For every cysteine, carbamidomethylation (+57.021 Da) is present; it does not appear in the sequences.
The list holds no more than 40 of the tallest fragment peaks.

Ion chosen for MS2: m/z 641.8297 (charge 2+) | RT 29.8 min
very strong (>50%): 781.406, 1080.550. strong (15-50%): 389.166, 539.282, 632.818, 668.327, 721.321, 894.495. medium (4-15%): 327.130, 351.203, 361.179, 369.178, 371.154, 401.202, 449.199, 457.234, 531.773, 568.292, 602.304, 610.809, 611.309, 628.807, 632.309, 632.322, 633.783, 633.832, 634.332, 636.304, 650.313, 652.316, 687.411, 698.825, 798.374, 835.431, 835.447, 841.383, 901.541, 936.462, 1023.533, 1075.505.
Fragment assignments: y3 at 351.20, b4-H2O at 371.15, b4 at 389.17, int. TGEI at 401.20, y10-H2O++ at 531.77, y5 at 539.28, precursor-H2O++ at 632.82, y6-H2O at 650.31, y6 at 668.33, y7 at 781.41, y8 at 894.50, y9 at 1023.53, y10 at 1080.55
Interpretation: TTGEILESTFGK
Estimated probability: 99%
PTMs: none
Chemical formula: C56H91N13O21
Theoretical neutral mass: 1281.6452 Da
Precursor error: -0.3 ppm
Explained intensity: 59%
Backbone bonds with an ion: 7 of 11
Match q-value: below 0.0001

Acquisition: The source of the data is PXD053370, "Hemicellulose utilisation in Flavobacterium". Material from Flavobacterium sp. F52 was analysed. Whole-cell proteomics of Flavobacterium strains grown on xyloglucan versus glucose as sole carbon source to identify the machinery for xyloglucan utilisation. Triplicate cultures were compared by label-free quantification, revealing an induced polysaccharide utilisation locus (XyGUL). Recorded for this sample: strain: DSM2064 (UW101); material: whole cells; medium: minimal A medium with xyloglucan. enzyme=trypsin. MS instrument: Orbitrap Fusion.